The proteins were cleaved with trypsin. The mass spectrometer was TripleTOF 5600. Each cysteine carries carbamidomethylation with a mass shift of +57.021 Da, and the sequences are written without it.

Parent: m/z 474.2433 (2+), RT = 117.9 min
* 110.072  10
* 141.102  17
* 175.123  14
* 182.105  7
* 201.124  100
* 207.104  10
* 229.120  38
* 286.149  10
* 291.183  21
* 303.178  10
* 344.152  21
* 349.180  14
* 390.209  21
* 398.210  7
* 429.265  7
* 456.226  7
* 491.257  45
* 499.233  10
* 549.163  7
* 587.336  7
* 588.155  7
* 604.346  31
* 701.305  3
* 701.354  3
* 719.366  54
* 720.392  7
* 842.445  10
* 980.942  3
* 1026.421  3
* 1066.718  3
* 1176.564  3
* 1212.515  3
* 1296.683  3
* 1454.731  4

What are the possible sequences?
- DLDITSQR [confident]

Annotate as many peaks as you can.
y2 at 303.178, y3 at 390.209, y4 at 491.257, y5 at 604.346, y6 at 719.366, b2 at 229.120, b3 at 344.152, y2-NH3 at 286.149, y6-H2O at 701.354, a2 at 201.124

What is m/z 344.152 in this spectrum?
What appears at m/z 344.152 is b3, namely the first 3 residues (DLD), charge 1+.

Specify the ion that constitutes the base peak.
That's a2 at m/z 201.124, in other words the first 2 residues (DL), charge 1+, minus CO.